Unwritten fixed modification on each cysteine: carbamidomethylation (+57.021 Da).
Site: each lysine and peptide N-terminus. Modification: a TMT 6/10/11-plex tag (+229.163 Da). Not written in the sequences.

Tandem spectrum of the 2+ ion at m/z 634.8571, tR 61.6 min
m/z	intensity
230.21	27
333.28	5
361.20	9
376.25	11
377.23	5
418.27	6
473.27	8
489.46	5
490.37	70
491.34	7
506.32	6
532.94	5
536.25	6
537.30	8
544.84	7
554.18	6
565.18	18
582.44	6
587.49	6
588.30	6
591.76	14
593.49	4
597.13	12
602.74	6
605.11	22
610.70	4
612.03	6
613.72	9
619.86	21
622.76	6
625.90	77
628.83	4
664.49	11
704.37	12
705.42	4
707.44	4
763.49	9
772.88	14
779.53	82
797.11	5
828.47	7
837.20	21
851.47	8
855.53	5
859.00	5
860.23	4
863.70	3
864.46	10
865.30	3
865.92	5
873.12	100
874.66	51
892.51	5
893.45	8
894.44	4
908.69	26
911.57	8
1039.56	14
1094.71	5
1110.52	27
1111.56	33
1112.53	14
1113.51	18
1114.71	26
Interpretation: MGFVDNK
Est. probability: 0.99
Formula: C51[13C]8H95N11[15N]2O15S
Error: -0.3 ppm
Bonds covered: 6 of 6
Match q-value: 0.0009
Organism: Homo sapiens
Residues the ladder does not order: none
Peak identities: a1 = 333.28, b1 = 361.20, y1 = 376.25, b2 = 418.27, y2-NH3 = 473.27, y2 = 490.37, y2 M+1 = 491.34, a3 = 537.30, b3 = 565.18, y3-NH3 = 588.30, y3 = 605.11, precursor-H2O++ = 625.90, b4 = 664.49, y4 = 704.37, y4 M+1 = 705.42, b5 = 779.53, y5 = 851.47, b6 = 893.45, b6 M+1 = 894.44, y6 = 908.69

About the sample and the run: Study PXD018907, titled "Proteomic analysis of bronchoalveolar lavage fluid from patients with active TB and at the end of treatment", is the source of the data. The specimen is from Homo sapiens. Sample details: material: bronchoalveolar lavage fluid supernatant; mixed groups: active TB pretreatment and end of treatment in one TMT set; extract: albumin and IgG depleted, C18 StageTip fractionated peptides; fraction: fraction 5. The sample was digested using trypsin. The measurements used Orbitrap Fusion Lumos as the mass spectrometer and CID for fragmentation. The fragment scans are low resolution (about ±0.5 m/z).